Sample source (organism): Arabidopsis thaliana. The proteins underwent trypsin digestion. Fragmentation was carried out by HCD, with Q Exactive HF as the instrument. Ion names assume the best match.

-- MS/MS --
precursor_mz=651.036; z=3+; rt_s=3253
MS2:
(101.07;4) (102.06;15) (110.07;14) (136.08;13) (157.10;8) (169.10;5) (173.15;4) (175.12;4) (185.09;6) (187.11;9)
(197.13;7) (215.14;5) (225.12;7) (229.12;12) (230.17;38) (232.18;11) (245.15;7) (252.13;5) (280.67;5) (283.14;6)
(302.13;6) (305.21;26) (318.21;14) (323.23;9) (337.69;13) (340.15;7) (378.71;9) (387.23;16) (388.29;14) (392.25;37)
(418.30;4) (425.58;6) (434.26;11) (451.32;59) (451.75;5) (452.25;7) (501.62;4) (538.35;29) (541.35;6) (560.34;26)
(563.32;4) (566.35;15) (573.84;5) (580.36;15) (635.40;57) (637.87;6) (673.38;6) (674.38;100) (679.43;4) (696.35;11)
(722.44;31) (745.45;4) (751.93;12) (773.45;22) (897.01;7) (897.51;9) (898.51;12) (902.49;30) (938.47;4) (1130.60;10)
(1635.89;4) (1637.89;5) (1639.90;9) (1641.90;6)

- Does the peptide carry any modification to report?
  Yes. Modification list: a TMTpro tag on the N-terminus and a TMTpro tag on K13.

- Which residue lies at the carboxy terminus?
  Lysine, written K.

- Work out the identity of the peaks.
  * 451.32 = y1
* 538.35 = y2
* 635.40 = y3
* 318.21 = y3++
* 722.44 = y4
* 392.25 = b1
* 560.34 = b3
* 674.38 = b4
* 773.45 = b5
* 902.49 = b6
* 1130.60 = b8
* 745.45 = a5
* 157.10 = int SP-CO
* 169.10 = int PA
* 185.09 = int SP
* 187.11 = int VS
* 229.12 = int VE
* 283.14 = int PAN
* 302.13 = int DVS
* 102.06 = imm. E
* 305.21 = tag ion

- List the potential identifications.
  (+304.21)-SPANVEIDVSPSK(+304.21) (prob. 99%)